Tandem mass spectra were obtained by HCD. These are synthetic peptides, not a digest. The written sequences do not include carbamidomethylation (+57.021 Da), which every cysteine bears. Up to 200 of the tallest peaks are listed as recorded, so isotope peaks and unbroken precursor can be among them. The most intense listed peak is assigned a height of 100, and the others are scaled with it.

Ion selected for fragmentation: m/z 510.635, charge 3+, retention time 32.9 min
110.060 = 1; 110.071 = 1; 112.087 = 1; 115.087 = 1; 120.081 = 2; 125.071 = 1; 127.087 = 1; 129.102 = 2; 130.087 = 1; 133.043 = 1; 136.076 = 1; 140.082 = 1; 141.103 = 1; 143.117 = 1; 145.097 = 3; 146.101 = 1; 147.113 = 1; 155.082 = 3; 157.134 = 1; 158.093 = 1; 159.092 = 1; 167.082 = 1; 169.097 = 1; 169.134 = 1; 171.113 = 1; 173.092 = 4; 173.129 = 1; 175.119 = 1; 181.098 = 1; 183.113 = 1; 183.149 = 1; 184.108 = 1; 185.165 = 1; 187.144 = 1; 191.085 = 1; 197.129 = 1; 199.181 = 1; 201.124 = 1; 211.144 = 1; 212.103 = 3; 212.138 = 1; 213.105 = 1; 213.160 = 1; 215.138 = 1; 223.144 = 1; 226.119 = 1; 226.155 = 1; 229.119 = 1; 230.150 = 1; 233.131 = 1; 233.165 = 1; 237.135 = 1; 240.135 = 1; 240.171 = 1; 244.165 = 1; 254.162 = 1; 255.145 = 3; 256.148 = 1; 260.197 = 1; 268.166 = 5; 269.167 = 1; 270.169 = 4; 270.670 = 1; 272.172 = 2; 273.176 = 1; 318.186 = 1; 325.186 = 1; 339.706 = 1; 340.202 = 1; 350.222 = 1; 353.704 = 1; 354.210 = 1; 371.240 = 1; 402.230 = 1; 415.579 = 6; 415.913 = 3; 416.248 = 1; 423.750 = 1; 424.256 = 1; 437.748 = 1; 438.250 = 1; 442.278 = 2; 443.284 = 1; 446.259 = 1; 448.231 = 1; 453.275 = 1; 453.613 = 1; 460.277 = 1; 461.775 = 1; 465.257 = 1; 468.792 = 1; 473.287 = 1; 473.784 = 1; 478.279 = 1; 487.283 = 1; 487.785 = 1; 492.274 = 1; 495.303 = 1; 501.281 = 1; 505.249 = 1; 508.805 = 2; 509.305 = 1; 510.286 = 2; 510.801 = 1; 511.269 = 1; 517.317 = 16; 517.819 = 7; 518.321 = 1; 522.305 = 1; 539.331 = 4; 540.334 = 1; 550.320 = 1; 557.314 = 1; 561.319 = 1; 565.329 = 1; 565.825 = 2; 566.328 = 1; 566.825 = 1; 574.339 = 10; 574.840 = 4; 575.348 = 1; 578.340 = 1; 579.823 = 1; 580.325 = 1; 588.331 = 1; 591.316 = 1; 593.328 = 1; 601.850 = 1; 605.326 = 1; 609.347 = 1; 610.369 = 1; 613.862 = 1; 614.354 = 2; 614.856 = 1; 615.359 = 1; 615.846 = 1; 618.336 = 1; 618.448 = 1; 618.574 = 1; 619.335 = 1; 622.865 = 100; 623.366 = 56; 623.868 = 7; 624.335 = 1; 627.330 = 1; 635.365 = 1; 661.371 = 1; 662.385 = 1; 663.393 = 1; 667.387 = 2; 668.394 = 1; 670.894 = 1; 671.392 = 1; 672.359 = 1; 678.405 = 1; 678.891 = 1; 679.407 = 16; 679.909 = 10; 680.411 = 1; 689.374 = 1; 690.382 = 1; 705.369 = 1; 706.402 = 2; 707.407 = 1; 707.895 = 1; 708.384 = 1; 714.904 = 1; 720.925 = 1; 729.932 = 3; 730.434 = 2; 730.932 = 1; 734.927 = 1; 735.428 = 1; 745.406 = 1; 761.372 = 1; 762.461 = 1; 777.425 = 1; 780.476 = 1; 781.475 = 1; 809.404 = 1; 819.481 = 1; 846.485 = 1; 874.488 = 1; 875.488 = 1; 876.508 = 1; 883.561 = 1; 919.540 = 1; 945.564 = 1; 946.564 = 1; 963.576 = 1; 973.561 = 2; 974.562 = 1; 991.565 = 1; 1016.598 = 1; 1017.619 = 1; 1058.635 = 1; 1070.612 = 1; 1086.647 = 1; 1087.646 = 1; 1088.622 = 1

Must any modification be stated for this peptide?
None.

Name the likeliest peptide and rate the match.
ATLPNPRLGAPAVPR
Certainty: 99%
Not ruled out: n/a

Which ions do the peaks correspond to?
112.087  Imm-R-NH3
141.103  internal-AP-CO
143.117  internal-LG-CO
145.097  a2
146.101  a2 M+1
155.082  b2-H2O
158.093  y1-NH3
169.097  internal-AP
169.134  internal-VP-CO
171.113  internal-LG
173.092  b2
175.119  y1
183.149  internal-LP-CO
184.108  internal-PN-CO
187.144  internal-TL-CO
197.129  internal-VP
211.144  internal-LP
212.103  internal-PN
213.105  internal-PN M+1
215.138  internal-TL
226.119  internal-GAP
240.135  internal-APA
254.162  y2-H2O
255.145  y2-NH3
256.148  y2-NH3 M+1
268.166  b3-H2O
269.167  b3-H2O M+1
270.169  y5²⁺
270.670  y5²⁺ M+1
272.172  y2
273.176  y2 M+1
325.186  internal-LPN
371.240  y3
415.579  y12³⁺
415.913  y12³⁺ M+1
416.248  y12³⁺ M+2
423.750  b8-NH3²⁺
442.278  y4
443.284  y4 M+1
453.275  y13³⁺
453.613  y13³⁺ M+1
460.277  y9-NH3²⁺
465.257  internal-PNPR
468.792  y9²⁺
487.283  b10-H2O²⁺
487.785  b10-H2O²⁺ M+1
495.303  internal-PRLGA
508.805  y10-NH3²⁺
509.305  y10-NH3²⁺ M+1
517.317  y10²⁺
517.819  y10²⁺ M+1
518.321  y10²⁺ M+2
522.305  y5-NH3
539.331  y5
540.334  y5 M+1
565.825  y11-NH3²⁺
566.328  y11-NH3²⁺ M+1
566.825  y11-NH3²⁺ M+2
574.339  y11²⁺
574.840  y11²⁺ M+1
575.348  y11²⁺ M+2
578.340  internal-PNPRL
610.369  y6
614.354  y12-NH3²⁺
614.856  y12-NH3²⁺ M+1
615.359  y12-NH3²⁺ M+2
622.865  y12²⁺
623.366  y12²⁺ M+1
623.868  y12²⁺ M+2
635.365  internal-PNPRLG
667.387  y7
668.394  y7 M+1
670.894  y13-NH3²⁺
671.392  y13-NH3²⁺ M+1
679.407  y13²⁺
679.909  y13²⁺ M+1
680.411  y13²⁺ M+2
720.925  y14-H2O²⁺
729.932  y14²⁺
730.434  y14²⁺ M+1
730.932  y14²⁺ M+2
780.476  y8
781.475  y8 M+1
846.485  b8-NH3
919.540  y9-NH3
963.576  a10
973.561  b10-H2O
974.562  b10-H2O M+1
991.565  b10
1016.598  y10-NH3
1070.612  b11-H2O
1088.622  b11